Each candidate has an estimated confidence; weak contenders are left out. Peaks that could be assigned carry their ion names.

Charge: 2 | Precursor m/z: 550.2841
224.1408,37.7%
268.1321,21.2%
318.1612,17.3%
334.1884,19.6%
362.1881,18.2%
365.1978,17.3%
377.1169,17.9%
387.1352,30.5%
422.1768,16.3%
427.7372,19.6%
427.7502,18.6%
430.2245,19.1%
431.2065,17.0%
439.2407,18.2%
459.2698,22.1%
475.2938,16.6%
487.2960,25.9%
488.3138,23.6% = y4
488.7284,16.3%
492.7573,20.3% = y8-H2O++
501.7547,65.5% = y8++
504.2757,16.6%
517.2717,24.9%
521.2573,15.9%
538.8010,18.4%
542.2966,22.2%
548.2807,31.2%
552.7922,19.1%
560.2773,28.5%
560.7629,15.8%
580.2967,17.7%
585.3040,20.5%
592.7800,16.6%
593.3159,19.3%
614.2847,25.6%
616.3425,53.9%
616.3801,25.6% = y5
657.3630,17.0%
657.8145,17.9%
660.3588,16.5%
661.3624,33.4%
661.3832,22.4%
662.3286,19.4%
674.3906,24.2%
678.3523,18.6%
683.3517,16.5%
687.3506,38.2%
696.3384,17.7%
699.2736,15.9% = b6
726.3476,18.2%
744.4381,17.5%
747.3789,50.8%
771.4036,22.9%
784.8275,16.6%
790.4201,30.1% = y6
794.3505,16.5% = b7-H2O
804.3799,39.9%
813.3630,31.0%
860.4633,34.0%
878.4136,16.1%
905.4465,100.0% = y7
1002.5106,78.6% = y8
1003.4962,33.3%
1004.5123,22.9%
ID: PPDC(pam)QSLLR
Probability correct: 0.99
Close rivals: nothing close
PTMs: propionamide on C4
Elemental formula: C46H78N14O15S
Error: +4.1 ppm
Bond coverage: 6 of 8
Residues the ladder does not order: L7-R9

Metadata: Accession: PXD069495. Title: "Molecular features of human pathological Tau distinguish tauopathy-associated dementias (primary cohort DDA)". The sample material stems from Homo sapiens. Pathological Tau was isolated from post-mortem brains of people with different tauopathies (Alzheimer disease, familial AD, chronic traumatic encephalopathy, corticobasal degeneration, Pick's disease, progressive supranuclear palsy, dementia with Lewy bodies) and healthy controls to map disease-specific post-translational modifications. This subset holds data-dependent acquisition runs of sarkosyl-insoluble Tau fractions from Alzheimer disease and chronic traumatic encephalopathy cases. The sample: material: cerebral cortex; clinical group: chronic traumatic encephalopathy; extract: sarkosyl-insoluble fraction. The protease here was trypsin. Spectra were acquired on timsTOF Pro.